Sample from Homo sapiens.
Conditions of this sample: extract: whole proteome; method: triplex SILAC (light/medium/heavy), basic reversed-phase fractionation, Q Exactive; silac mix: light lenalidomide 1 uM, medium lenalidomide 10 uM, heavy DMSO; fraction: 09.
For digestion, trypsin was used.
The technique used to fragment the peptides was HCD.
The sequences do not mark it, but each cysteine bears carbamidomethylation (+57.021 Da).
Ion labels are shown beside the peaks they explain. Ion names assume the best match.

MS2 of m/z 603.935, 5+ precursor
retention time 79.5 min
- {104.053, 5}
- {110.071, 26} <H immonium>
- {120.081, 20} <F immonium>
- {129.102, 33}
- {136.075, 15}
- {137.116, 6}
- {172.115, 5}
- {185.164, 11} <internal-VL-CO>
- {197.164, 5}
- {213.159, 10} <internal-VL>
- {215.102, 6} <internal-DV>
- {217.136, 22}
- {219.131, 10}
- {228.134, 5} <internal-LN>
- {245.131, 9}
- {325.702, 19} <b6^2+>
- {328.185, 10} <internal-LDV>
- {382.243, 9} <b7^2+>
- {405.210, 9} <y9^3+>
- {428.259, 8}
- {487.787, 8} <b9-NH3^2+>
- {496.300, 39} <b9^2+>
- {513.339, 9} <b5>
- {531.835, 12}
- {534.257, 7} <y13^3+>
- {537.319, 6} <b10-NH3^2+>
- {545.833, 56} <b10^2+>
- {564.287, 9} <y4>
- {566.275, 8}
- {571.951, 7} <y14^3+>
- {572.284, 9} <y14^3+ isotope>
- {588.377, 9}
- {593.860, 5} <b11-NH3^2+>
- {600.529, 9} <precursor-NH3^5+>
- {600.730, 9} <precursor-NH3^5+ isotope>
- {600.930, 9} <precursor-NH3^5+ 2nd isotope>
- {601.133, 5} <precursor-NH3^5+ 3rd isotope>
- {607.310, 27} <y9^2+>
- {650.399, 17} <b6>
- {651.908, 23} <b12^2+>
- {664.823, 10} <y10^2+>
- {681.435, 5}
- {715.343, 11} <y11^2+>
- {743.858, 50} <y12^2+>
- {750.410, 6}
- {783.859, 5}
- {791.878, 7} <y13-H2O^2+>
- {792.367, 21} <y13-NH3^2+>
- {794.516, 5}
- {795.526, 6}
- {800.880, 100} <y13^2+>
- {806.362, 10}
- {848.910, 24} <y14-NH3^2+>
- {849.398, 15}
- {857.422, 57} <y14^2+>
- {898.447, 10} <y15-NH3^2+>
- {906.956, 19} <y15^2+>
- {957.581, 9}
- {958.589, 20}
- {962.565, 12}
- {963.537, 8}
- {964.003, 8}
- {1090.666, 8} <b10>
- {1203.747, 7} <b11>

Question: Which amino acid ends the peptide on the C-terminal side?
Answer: R (arginine).

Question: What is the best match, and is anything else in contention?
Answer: KISAIHILDVLVLNGTDVREQHFNQR
Conf.: confident
Other candidates: none